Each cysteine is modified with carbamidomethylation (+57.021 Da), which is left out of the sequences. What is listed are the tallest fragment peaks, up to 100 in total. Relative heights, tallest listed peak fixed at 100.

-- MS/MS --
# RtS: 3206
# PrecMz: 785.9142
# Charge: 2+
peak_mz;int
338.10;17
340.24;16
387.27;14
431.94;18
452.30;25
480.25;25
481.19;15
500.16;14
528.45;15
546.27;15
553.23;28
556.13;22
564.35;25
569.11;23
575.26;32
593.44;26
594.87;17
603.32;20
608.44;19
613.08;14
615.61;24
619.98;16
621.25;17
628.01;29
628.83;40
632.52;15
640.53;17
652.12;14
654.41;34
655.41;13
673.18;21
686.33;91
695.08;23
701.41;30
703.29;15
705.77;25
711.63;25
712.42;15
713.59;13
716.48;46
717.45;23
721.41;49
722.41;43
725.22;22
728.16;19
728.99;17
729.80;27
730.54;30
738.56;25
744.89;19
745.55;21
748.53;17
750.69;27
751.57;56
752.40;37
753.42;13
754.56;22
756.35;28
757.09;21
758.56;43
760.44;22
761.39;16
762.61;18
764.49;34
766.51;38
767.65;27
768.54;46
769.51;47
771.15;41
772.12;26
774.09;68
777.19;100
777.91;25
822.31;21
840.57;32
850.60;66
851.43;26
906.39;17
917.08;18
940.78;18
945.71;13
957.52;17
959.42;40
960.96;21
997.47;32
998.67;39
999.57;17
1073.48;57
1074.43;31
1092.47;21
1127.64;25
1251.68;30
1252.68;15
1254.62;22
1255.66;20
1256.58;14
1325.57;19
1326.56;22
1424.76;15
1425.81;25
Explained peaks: 480.25 -> y4; 593.44 -> y5 +I; 850.60 -> y7 +EK; 997.47 -> y8 +F; 628.83 -> y10^2+ +EE; 686.33 -> y11^2+ +D; 1254.62 -> b10; 1325.57 -> b11 +A; 1424.76 -> b12 +V; 703.29 -> b6-H2O; 721.41 -> y6 or b6; 777.19 -> p-H2O^2+; 851.43 -> y7 M+1
Leading candidate: LSDEEFEKIYAVK
Confidence: high
Modified residues: none
Calculated mass: 1569.7926 Da
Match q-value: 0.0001
Residues the ladder does not order: L1-S2, E7-K8

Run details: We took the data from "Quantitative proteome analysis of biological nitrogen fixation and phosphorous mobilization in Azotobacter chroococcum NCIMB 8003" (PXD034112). Sample conditions: organism: Azotobacter chroococcum; strain: NCIMB 8003; material: cells. The digest was prepared with trypsin. Measured on Orbitrap Fusion (CID). Expect fragment mass errors of up to 0.5 m/z.